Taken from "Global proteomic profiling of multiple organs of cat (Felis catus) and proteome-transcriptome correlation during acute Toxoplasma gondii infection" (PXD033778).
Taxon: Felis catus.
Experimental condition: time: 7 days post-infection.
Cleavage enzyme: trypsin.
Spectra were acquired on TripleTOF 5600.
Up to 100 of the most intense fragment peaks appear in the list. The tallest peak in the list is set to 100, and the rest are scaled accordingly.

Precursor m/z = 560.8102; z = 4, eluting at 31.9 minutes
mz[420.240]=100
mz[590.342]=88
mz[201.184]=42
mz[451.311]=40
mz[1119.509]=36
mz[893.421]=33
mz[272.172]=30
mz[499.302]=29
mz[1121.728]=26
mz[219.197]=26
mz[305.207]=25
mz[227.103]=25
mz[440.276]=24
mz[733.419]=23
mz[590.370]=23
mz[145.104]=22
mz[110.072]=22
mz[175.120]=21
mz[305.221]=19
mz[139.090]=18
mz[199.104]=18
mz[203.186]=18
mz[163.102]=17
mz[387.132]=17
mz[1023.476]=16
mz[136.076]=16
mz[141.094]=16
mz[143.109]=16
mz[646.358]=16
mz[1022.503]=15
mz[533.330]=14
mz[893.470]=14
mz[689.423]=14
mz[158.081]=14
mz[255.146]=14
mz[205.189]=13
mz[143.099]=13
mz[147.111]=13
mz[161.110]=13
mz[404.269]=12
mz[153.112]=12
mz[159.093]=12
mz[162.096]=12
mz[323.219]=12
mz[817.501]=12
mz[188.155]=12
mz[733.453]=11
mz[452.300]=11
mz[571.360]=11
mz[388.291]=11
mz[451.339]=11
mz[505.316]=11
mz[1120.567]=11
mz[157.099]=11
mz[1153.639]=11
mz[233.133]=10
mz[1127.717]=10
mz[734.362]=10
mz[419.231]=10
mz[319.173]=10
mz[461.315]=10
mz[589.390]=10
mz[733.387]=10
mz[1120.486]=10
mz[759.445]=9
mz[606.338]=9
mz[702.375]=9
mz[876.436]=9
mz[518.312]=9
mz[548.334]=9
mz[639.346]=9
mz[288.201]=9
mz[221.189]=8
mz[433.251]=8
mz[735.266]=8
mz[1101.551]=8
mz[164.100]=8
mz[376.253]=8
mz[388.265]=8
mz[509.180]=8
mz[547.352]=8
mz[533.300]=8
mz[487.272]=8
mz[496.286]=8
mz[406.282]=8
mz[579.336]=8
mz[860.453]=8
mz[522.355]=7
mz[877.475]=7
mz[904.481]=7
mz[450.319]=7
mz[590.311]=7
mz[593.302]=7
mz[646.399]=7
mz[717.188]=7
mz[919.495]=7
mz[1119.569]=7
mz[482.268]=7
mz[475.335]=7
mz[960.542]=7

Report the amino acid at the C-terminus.
Residue: arginine (R).

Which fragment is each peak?
y1 +R at 175.120; y2 +P at 272.172; y4 +NI at 499.302; y5 +F at 646.358; y6 +S at 733.387; y7 +C[+57.0215] at 893.421; y9 +PE at 1119.509; b1 +[+304.2054]-D at 420.240; b2 +I at 533.330; b3 +G at 590.342; b4 +V at 689.423; b5 +K[+304.2054] at 1121.728; y2-NH3 at 255.146; y4-NH3 at 482.268; b11-H2O++ at 919.495; int. PEC[+57.0215] at 387.132; int. C[+57.0215]SFN at 509.180

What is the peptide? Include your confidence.
[+304.2054]-DIGVK[+304.2054]PEC[+57.0215]SFNIPR [0.99]

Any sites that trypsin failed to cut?
No missed cleavages.